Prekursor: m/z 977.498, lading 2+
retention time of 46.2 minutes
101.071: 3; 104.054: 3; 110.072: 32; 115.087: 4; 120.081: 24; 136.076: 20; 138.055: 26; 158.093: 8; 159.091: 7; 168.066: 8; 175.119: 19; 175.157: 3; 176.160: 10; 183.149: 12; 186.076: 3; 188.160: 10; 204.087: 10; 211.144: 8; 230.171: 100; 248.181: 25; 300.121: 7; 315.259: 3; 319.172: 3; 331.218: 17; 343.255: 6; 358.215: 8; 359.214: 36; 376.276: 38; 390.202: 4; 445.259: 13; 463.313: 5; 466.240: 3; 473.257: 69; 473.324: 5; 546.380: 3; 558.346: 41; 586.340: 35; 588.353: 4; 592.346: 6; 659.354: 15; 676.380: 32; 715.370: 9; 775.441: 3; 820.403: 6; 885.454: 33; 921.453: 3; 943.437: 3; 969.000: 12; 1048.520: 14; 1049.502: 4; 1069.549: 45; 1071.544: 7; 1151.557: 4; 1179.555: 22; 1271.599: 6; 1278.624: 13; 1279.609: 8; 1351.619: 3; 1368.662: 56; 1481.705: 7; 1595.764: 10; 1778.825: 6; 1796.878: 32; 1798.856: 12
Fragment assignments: {"y1 +R": 175.119, "y3 +SG": 319.172, "y4 +F": 466.240, "y6 +PI": 676.380, "y7 +V": 775.441, "y9 +YM": 1069.549, "y11 +SD": 1271.599, "y12 +P": 1368.662, "b1 +(tmt)-E": 359.214, "b2 +N": 473.257, "b3 +L": 586.340, "b6 +PSD": 885.454, "b7 +Y": 1048.520, "b8 +M": 1179.555, "b9 +V": 1278.624, "y1-NH3": 158.093, "y6-NH3": 659.354, "y12-NH3": 1351.619, "a1": 331.218, "a2": 445.259, "a3": 558.346, "a8": 1151.557, "precursor-NH3++": 969.000, "int. LP-CO": 183.149, "int. LP": 211.144, "int. PSD": 300.121, "int. PIF": 358.215, "Imm-M": 104.054, "Imm-F": 120.081, "Imm-Y": 136.076, "tag ion": 230.171}
Rank 1: (tmt)-ENLPSDYMVPIFSGR - secure, 99%
Elemental formula: C85[13C]4H137N20[15N]O26S | Matched intensity: 68% | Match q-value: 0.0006 | From protein: Myomesin-1 (MYOM1, P52179)

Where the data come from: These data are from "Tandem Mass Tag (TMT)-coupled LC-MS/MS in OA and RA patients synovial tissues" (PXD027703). Taxon: Homo sapiens. Recorded for this sample: run type: fraction series; material: synovial tissue; mixed groups: rheumatoid arthritis pools and osteoarthritis pools; extract: high pH reversed-phase peptide fraction. Proteins were subjected to digestion with trypsin. Mass spectrometer Q Exactive, fragmentation HCD.